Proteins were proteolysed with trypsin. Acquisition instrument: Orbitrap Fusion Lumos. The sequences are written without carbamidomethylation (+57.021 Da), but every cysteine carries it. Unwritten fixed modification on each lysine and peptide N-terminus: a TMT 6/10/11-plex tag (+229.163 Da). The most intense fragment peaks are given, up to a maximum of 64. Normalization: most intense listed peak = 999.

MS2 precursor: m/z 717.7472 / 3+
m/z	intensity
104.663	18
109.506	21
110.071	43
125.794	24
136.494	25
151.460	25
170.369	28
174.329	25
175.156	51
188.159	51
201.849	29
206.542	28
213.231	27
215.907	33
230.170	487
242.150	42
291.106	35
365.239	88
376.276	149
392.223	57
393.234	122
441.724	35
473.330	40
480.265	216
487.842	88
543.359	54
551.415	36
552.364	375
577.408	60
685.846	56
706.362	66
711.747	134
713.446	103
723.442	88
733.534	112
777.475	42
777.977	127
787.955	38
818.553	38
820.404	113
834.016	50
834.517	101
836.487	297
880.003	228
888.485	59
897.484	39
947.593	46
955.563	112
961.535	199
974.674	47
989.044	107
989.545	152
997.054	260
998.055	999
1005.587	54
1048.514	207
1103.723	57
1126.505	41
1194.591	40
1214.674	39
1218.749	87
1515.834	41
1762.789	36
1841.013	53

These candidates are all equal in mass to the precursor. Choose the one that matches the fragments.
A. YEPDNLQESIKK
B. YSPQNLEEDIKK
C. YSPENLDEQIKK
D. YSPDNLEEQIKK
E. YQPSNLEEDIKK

C, i.e. YSPENLDEQIKK. Looking at matched b and y ions, we get 5 for A, 8 for B, 17 for C, 13 for D and 5 for E.

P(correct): 0.99
Peak annotations: 230.170 (intact tag); 365.239 (a1); 376.276 (y1); 393.234 (b1); 480.265 (b2); 487.842 (y4++); 543.359 (y5-H2O++); 552.364 (y5++); 706.362 (b4); 711.747 (precursor-H2O+++); 723.442 (y8++); 733.534 (y2); 787.955 (y9++); 820.404 (b5); 836.487 (y10++); 880.003 (y11++); 888.485 (b11++); 974.674 (y4); 1048.514 (b7); 1103.723 (y5); 1218.749 (y6)